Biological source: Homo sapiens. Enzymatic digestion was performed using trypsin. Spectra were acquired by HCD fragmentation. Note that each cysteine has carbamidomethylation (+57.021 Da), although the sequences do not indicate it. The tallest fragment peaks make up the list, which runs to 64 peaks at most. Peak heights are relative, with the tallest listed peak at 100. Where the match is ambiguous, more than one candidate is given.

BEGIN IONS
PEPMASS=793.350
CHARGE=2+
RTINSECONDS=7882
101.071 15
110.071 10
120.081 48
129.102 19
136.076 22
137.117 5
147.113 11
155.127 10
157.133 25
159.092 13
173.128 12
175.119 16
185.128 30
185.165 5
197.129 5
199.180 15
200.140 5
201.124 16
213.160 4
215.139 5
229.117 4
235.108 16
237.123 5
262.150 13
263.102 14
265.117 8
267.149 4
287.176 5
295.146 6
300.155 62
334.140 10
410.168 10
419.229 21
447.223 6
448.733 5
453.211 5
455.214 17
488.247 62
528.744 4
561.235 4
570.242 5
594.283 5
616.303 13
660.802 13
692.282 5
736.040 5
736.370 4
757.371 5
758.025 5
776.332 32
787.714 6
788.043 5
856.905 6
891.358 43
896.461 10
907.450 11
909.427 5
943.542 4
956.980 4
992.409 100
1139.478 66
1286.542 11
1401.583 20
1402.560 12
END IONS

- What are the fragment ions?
  175.119 (y1 +R) | 262.150 (y2 +S) | 488.247 (y4 +PE) | 616.303 (y5 +Q) | 776.332 (y6 +C) | 891.358 (y7 +N[Deamidated]) | 992.409 (y8 +T) | 1139.478 (y9 +F) | 570.242 (y9 2+) | 1286.542 (y10 +F) | 1401.583 (y11 +D) | 185.128 (b2 +LA) | 300.155 (b3 +D) | 447.223 (b4 +F) | 561.235 (y9-H2O 2+) | 692.282 (y11-H2O 2+) | 157.133 (a2) | 419.229 (a4) | 235.108 (int. DF-CO) | 263.102 (int. DF) | 267.149 (int. FF-CO) | 295.146 (int. FF) | 334.140 (int. ADF) | 410.168 (int. DFF) | 101.071 (imm. Q) | 120.081 (imm. F)

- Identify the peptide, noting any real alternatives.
  1. LADFFTN[Deamidated]CQPESR, almost certain, 99%

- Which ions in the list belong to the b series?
  b2, b3 and b4.